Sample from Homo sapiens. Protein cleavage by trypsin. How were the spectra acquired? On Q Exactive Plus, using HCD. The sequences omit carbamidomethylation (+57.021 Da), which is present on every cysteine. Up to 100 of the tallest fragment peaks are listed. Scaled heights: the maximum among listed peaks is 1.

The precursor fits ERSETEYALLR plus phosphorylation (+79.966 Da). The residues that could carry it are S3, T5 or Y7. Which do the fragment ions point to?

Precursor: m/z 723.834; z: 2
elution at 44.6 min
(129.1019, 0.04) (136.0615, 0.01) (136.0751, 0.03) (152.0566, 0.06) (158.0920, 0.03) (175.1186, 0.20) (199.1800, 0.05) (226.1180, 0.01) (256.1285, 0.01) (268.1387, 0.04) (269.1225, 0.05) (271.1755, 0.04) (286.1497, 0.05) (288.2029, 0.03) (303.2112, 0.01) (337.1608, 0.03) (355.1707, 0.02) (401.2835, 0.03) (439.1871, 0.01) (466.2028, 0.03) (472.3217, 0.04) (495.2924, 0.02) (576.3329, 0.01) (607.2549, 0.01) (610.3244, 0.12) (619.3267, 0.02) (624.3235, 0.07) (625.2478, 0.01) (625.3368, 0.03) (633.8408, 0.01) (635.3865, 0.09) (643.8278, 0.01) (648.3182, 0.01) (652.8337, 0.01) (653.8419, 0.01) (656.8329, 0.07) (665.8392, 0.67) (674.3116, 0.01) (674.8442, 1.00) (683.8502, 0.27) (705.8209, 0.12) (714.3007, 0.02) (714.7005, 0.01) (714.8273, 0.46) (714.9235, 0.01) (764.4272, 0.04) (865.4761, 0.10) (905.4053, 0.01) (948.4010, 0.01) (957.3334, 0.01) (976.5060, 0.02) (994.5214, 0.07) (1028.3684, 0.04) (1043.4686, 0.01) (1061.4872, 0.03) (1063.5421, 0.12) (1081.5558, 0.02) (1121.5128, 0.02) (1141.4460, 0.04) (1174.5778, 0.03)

The modified site is S3, giving ERS[Phospho]ETEYALLR. The ions y7 at 865.4761 and y8 at 994.5214 fit S3 and not T5. Ion(s) y5 at 635.3865, y7 at 865.4761 and y8 at 994.5214: match for S3, no match for Y7.

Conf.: confident
Fragment matches: y1 +R = 175.12; y2 +L = 288.20; y3 +L = 401.28; y4 +A = 472.32; y5 +Y = 635.39; y6 +E = 764.43; y7 +T = 865.48; y8 +E = 994.52; b2 +ER = 286.15; y1-17 = 158.09; y2-17 = 271.18; y8-18 = 976.51; y9-98 = 1063.54; y10-98^2+ = 610.32; b2-18 = 268.14; b2-17 = 269.12; b3-98 = 355.17; b6-98 = 714.30; b7-18 = 957.33; b7-98^2+ = 439.19; b8-98 = 948.40; b8-18 = 1028.37; b9-98 = 1061.49; b9-18 = 1141.45; b10-98 = 1174.58; precursor-98^2+ = 674.84; precursor-18^2+ = 714.83; immonium Y = 136.08